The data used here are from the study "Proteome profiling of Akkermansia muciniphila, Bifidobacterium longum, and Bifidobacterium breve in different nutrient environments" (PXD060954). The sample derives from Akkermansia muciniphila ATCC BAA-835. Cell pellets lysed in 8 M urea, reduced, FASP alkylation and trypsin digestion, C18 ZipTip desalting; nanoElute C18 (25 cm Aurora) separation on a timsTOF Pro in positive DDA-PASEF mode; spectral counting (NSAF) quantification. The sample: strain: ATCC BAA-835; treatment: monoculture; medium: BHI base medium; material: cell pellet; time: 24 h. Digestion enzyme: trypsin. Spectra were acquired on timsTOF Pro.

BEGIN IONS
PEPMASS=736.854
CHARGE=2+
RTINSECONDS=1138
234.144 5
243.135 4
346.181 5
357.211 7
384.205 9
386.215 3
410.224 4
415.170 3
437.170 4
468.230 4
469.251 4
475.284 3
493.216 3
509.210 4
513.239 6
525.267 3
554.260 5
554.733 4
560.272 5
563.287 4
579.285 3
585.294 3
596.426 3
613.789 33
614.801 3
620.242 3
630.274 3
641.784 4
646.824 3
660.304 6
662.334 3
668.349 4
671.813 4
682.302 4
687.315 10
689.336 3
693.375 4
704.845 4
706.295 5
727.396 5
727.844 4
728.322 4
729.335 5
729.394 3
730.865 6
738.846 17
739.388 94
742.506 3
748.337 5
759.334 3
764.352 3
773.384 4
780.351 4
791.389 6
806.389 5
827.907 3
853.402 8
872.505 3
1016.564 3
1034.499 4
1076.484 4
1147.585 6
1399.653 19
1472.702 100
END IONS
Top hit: VFHEDYLTFSSK
Confidence in the match: 0.50
Measured neutral mass: 1471.693 Da
Ion assignments: y2 at 234.144 | b3 at 384.205 | b4 at 513.239 | y10²⁺ at 613.789 | y11²⁺ at 687.315 | p-H2O²⁺ at 727.844 | p at 1472.702